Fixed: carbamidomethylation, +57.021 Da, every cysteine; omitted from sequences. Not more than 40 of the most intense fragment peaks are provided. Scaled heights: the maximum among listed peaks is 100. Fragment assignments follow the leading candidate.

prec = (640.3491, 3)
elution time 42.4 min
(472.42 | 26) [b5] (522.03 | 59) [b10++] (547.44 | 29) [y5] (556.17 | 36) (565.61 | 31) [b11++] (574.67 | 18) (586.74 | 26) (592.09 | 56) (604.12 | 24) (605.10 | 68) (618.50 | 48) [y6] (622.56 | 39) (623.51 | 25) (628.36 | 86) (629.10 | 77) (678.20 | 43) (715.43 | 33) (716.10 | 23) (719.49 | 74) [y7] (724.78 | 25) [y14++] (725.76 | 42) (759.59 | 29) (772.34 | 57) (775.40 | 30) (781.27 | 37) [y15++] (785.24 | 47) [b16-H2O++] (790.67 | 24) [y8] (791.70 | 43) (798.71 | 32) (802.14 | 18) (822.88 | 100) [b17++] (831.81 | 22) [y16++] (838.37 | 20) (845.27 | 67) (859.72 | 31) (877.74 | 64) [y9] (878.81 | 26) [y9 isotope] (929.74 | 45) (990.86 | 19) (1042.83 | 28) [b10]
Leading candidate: SGLTIEQSLISATATIGEK
Reliability: 0.99
Mods: none; Intensity explained: 39%; Bonds covered: 9 of 18; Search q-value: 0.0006; Measured neutral mass: 1918.025 Da; Peptide ends: one end was not made by the enzyme; Residues the ladder does not order: S1-L3, E6-I10, T15-G17, E18-K19

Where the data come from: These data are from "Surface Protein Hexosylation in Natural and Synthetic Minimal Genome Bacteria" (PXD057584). The study covers Mycoplasmoides genitalium G37 and Mycoplasma mycoides subsp. capri str. GM12. Stationary-phase cells grown in SP4 with maltose, PBS-washed, osmotically lysed, membranes pelleted at 36,000 x g; Rapigest, reduction/alkylation, trypsin/Lys-C digest, C18 cleanup; nanoLC C18 on Orbitrap Velos Pro, top-18 CID DDA. Sample conditions: strain: JCVI-Syn3A; material: membrane-enriched cell fraction; genotype: synthetic minimal genome; medium: SP4 medium with 3 mg/mL maltose; time: stationary phase; extract: trypsin/Lys-C digest, C18 cleanup. The peptides result from digestion with trypsin. Mass spectrometer: LTQ Orbitrap Velos Pro. The fragment scans are low resolution (about ±0.5 m/z).